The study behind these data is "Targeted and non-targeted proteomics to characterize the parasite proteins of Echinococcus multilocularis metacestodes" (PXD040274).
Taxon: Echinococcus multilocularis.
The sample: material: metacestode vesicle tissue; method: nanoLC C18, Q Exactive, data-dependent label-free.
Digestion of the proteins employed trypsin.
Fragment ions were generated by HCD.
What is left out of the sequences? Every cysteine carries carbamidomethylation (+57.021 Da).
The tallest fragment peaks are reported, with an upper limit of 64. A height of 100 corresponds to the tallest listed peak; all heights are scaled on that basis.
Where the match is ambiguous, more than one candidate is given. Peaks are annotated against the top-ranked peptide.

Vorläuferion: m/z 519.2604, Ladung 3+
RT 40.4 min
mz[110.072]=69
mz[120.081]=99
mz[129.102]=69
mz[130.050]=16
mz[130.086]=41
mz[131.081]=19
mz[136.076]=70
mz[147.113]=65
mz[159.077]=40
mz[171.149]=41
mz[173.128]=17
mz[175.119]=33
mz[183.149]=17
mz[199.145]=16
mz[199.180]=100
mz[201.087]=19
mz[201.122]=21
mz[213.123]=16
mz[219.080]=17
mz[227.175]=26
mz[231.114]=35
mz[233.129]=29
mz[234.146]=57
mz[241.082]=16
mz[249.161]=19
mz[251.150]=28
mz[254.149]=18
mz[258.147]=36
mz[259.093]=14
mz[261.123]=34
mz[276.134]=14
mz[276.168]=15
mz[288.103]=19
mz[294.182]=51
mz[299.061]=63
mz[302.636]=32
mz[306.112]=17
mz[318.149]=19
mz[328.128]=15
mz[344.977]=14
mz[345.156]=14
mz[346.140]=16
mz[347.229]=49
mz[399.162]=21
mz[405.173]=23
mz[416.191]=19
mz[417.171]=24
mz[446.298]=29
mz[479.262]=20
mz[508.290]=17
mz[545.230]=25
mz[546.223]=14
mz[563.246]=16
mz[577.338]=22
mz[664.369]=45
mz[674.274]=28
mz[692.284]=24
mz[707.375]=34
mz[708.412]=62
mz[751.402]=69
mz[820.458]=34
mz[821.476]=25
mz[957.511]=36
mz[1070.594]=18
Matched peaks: 120.081 is immonium F | 129.102 is y1-H2O | 130.086 is y1-NH3 | 147.113 is y1 | 234.146 is y2 | 276.134 is b2 | 288.103 is SSM-H2O internal | 306.112 is SSM internal | 318.149 is SMV internal | 345.156 is b3-H2O | 346.140 is b3-NH3 | 347.229 is y3 | 416.191 is b4-H2O | 446.298 is y4 | 545.230 is b5-H2O | 546.223 is b5-NH3 | 563.246 is b5 | 577.338 is y5 | 664.369 is y6 | 674.274 is b6-H2O | 692.284 is b6 | 751.402 is y7
Leading candidate: QFSAEEISSMVLSK
Confidence in the match: 0.99
Modifications: none; Formula: C67H110N16O24S; Calculated monoisotopic mass: 1554.7600 Da; Source protein: Heat shock 70 kDa protein 4 (EmuJ_001085400, A0A068YEZ5); Organism: Echinococcus multilocularis; Stretches of unproven order: Q1-F2, S3-E5